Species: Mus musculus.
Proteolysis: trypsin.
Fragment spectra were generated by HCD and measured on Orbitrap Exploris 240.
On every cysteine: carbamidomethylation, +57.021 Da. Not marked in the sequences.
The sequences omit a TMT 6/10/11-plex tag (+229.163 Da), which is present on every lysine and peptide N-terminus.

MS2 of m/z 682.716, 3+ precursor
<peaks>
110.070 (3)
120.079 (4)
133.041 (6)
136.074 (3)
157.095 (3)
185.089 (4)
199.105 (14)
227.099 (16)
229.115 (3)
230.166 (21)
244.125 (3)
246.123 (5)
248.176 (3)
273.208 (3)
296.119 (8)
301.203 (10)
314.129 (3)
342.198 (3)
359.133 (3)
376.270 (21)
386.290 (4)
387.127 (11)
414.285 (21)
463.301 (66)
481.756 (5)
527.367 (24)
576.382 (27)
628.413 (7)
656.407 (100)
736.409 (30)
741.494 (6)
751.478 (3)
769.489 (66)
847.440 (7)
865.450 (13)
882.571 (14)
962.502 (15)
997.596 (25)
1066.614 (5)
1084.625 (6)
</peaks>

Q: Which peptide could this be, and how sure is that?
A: ALLELIDSPECLSK
Match confidence: 0.99

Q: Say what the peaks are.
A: y_1+ 376.270, y_2+ 463.301, y_3+ 576.382, y_4+ 736.409, y_5+ 865.450, y_6+ 962.502, y_6++ 481.756, b_1+ 301.203, b_2+ 414.285, b_3+ 527.367, b_4+ 656.407, b_5+ 769.489, b_6+ 882.571, b_7+ 997.596, b_8+ 1084.625, y_5-H2O+ 847.440, b_5-H2O+ 751.478, b_8-H2O+ 1066.614, a_1+ 273.208, a_2+ 386.290, a_4+ 628.413, a_5+ 741.494, internal-SP-CO 157.095, internal-SP 185.089, internal-PE-CO 199.105, internal-PE 227.099, internal-ID 229.115, internal-SPE-H2O 296.119, internal-SPE 314.129, internal-LID 342.198, internal-PEC 387.127, Imm-C(cam) 133.041, intact tag 230.166